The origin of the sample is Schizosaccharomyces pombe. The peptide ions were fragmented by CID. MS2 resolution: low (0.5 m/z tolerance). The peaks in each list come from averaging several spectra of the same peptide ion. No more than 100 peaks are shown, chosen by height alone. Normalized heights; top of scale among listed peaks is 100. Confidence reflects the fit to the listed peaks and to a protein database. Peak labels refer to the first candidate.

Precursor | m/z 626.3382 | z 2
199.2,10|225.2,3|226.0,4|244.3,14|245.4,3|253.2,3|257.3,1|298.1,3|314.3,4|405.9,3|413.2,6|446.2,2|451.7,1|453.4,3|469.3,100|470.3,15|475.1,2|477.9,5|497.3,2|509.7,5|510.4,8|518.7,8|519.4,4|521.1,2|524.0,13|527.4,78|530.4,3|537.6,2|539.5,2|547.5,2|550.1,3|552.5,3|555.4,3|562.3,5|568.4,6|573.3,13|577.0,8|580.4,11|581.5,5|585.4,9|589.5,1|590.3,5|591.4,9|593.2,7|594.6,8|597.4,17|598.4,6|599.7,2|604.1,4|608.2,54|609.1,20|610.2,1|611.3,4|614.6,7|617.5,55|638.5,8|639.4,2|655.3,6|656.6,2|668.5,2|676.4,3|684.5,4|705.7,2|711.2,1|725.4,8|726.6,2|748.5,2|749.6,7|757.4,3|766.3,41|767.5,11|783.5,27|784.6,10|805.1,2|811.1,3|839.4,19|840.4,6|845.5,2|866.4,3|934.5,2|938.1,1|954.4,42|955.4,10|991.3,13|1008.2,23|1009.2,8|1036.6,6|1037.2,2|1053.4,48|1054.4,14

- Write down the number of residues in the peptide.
  Residues: 11.

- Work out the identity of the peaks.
  y2 (244.3), y4 (469.3), y5 (597.4), y6 (725.4), y7 (839.4), y8 (954.4), y9 (1053.4), y10^2+ (577.0), b2 (199.2), b3 (298.1), b4 (413.2), b6 (655.3), b7 (783.5), y5-17 (580.4), y9-17 (1036.6), b5-17 (510.4), b6-17 (638.5), b5 or y9^2+ (527.4), precursor-18^2+ (617.5), y4 iso1 (470.3), y5-17 iso1 (581.5), y5 iso1 (598.4), b6-17 iso1 (639.4), y6 iso1 (726.6), b7 iso1 (784.6), y7 iso1 (840.4), y8 iso1 (955.4), y9 iso1 (1054.4)

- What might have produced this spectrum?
  - VVVDNQQPQPK, probability 99%

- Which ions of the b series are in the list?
  b2, b3, b4, b6 and b7.

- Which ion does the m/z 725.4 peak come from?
  At m/z 725.4: y6, corresponding to the last 6 residues (QQPQPK), charge 1+.

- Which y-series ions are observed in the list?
  y2, y4, y5, y6, y7, y8, y9 and y10.